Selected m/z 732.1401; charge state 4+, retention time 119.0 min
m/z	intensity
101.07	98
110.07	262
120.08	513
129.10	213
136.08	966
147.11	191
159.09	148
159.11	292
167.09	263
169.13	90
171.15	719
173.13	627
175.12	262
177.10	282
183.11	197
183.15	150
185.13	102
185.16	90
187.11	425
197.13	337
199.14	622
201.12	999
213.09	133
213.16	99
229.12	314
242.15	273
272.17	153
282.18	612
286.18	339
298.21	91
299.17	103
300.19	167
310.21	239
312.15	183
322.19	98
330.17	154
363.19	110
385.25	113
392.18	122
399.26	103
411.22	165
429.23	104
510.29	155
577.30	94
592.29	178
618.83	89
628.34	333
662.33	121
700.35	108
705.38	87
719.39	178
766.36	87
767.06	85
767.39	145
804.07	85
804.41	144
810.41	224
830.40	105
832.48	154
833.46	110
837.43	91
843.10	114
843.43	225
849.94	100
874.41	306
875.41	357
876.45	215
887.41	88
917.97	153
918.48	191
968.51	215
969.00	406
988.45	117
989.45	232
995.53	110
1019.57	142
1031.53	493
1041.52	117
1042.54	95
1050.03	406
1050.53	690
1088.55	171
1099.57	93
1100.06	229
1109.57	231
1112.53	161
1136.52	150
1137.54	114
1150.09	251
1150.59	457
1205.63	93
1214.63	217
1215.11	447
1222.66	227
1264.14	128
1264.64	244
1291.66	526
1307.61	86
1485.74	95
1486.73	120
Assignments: 147.11 y(1) +K; 363.19 y(3) +SE; 592.29 y(5) +TQ; 705.38 y(6) +I; 1031.53 y(9) +PTQ; 1291.66 y(11) +PY; 1485.74 y(12) +H(+57.02); 917.97 y(15)^2+ +HVL; 968.51 y(16)^2+ +T; 1050.03 y(17)^2+ +Y; 700.35 y(17)^3+; 1099.57 y(18)^2+ +V; 1150.09 y(19)^2+ +T; 767.06 y(19)^3+; 1214.63 y(20)^2+ +E; 1264.14 y(21)^2+ +V; 843.10 y(21)^3+; 201.12 b(2) +IS; 300.19 b(3) +V; 399.26 b(4) +V; 129.10 y(1)-H2O; 1041.52 y(17)-NH3^2+; 183.11 b(2)-H2O; 282.18 b(3)-H2O; 173.13 a(2); 286.18 int SVV; 298.21 int VVV; 312.15 int VET-H2O; 330.17 int VET; 385.25 int SVVV; 429.23 int VVET; 101.07 immonium Q; 110.07 immonium H; 136.08 immonium Y; 767.39 y(19)^3+ M+1; 843.43 y(21)^3+ M+1; 1050.53 y(17)^2+ M+1; 1100.06 y(18)^2+ M+1; 1150.59 y(19)^2+ M+1; 1264.64 y(21)^2+ M+1
Candidates, best first:
* ISVVVETVYTHVLH(+57.02)PYPTQITQSEK (60%)
* ISVVVETVYTH(+57.02)VLHPYPTQITQSEK (30%)
Too few site-determining ions to place the modification firmly.
Source protein: Dolichyl-diphosphooligosaccharide--protein glycosyltransferase subunit 1 (Rpn1, Q91YQ5); Location: 128-152; Protein's organism: Mus musculus

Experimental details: The analysed material came from Mus musculus. Sample details: genotype: wild type; material: bladder; extract: integral membrane fraction (carbonate-extracted); time: adult. Proteolytic enzyme: trypsin.